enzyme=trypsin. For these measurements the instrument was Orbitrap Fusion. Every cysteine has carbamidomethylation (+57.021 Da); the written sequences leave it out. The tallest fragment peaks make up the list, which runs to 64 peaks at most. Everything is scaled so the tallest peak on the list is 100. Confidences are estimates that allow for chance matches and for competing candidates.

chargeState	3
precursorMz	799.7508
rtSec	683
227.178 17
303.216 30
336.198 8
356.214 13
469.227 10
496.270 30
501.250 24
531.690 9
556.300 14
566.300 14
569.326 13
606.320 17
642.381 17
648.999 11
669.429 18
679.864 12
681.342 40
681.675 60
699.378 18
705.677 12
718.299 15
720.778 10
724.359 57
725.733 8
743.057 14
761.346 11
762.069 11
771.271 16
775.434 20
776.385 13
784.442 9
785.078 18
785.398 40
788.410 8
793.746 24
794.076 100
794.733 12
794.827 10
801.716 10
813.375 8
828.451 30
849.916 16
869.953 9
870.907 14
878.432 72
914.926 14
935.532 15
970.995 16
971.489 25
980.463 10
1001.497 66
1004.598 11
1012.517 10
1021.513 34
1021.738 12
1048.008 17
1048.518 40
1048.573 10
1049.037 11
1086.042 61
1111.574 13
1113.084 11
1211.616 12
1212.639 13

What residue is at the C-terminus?
Arginine, i.e. R.

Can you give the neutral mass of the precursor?
M = (m/z − 1.00728) × 3 = 2396.231 Da.

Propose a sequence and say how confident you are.
LIETGKGEPNATGKPQTENEKR [near certain]

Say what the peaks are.
227.178: b2
303.216: y2
356.214: b3
496.270: b5-18
501.250: y8(2+)
556.300: y9-18(2+)
606.320: b12(2+)
642.381: b6
679.864: y12(2+)
681.342: y19(3+)
681.675: y19(3+) M+1
724.359: y20(3+)
776.385: y6
785.398: y14(2+)
793.746: parent-18(3+)
794.076: parent-17(3+)
828.451: b8
849.916: y15(2+)
878.432: y16(2+)
970.995: y18(2+)
971.489: y18(2+) M+1
1001.497: y8
1012.517: y19-18(2+)
1021.513: y19(2+)
1048.008: b20(2+)
1048.518: b20(2+) M+1
1086.042: y20(2+)
1111.574: y9-18
1211.616: b12